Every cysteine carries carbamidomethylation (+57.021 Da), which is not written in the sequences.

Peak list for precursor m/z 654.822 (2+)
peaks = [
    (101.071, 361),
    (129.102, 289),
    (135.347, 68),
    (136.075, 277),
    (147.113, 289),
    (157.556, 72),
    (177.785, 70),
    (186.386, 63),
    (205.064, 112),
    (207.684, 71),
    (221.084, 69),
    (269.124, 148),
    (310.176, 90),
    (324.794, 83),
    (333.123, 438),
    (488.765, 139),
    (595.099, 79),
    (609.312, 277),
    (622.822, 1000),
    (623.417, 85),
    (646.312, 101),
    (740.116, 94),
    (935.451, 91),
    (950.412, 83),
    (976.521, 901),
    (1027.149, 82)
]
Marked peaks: y1 +K (147.113), y2 +Y (310.176), y8 (976.521), y8++ (488.765), b2 +M[+15.9949]G (205.064), b3 +Q (333.123), y1-H2O (129.102), b3-CH4SO (269.124), precursor-CH4SO++ (622.822), precursor-NH3++ (646.312), Imm-Q (101.071), Imm-Y (136.075)
Putative IDs:
- M[+15.9949]GQPNRPTTYK: near certain
Modifications: oxidation on M1; Theoretical neutral mass: 1307.6292 Da; Bond coverage: 4 of 10; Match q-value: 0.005; Observed mass: 1307.629 Da; Order taken from the database: M1-G2, P4-T9

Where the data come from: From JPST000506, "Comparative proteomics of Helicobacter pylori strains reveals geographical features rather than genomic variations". Protein digestion was performed with trypsin.